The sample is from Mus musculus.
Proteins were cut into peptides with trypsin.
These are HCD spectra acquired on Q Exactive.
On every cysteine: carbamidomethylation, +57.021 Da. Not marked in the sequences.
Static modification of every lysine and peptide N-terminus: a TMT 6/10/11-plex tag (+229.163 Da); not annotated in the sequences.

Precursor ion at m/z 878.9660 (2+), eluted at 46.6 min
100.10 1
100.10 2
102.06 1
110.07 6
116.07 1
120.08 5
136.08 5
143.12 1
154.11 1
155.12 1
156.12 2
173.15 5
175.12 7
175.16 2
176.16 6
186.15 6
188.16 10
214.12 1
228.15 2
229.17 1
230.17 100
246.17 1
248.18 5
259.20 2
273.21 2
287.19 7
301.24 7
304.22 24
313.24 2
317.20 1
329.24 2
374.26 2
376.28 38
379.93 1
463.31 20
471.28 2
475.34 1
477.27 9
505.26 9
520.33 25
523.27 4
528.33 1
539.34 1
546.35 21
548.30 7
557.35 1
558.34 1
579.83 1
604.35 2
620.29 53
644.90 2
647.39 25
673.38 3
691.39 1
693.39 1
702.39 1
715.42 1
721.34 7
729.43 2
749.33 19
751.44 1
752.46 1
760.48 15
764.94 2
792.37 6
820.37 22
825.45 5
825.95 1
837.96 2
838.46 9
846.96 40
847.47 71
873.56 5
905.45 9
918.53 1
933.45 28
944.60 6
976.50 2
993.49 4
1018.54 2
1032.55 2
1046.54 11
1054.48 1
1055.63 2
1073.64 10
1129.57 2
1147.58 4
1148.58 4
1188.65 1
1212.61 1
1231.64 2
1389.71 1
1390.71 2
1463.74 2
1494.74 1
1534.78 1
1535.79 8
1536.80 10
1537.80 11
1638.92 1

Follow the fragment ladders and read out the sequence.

Precursor m/z 878.9660, charge 2+, neutral mass 1755.917 Da.

In the b series, reading runs from the N-terminus and begins at a proton (1.007):
b1 287.19: +286.18 = G with the terminal +229.16
b(n) 505.26: +218.07 = a gap (could be A + M(+15.99), or M + S, in either order)
b(n) 620.29: +115.03 = D
b(n) 749.33: +129.04 = E
b(n) 820.37: +71.04 = A
b(n) 933.45: +113.08 = L/I
b(n) 1046.54: +113.09 = L/I
b(n) 1147.58: +101.04 = T
Difference between MH+ less water and the last b ion: 591.33 = residues not identified by this step

These steps get as far as G{218.07}DEALLT{591.33}, leaving the gaps open. Mass does not tell L from I, so L stands for either.

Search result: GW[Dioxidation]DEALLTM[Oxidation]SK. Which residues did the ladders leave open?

W[Dioxidation] weighs 218.069, for the gap of 218.07.
M[Oxidation]SK[TMT6plex] weighs 591.325, for the gap of 591.33.
Its calculated mass is 1755.912 Da, and the precursor gives 1755.917.

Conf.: 0.90
Explained peaks: 102.06 [E immonium], 230.17 [whole tag], 259.20 [a(1)], 287.19 [b(1)], 376.28 [y(1)], 463.31 [y(2)], 477.27 [a(2)], 505.26 [b(2)], 546.35 [y(3)-CH4SO], 620.29 [b(3)], 647.39 [y(4)-CH4SO], 721.34 [a(4)], 749.33 [b(4)], 760.48 [y(5)-CH4SO], 792.37 [a(5)], 820.37 [b(5)], 846.96 [precursor-CH4SO^2], 847.47 [precursor-CH4SO^2 13C], 873.56 [y(6)-CH4SO], 905.45 [a(6)], 933.45 [b(6)], 944.60 [y(7)-CH4SO], 1018.54 [a(7)], 1046.54 [b(7)], 1073.64 [y(8)-CH4SO], 1129.57 [b(8)-H2O], 1147.58 [b(8)], 1148.58 [b(8) 13C]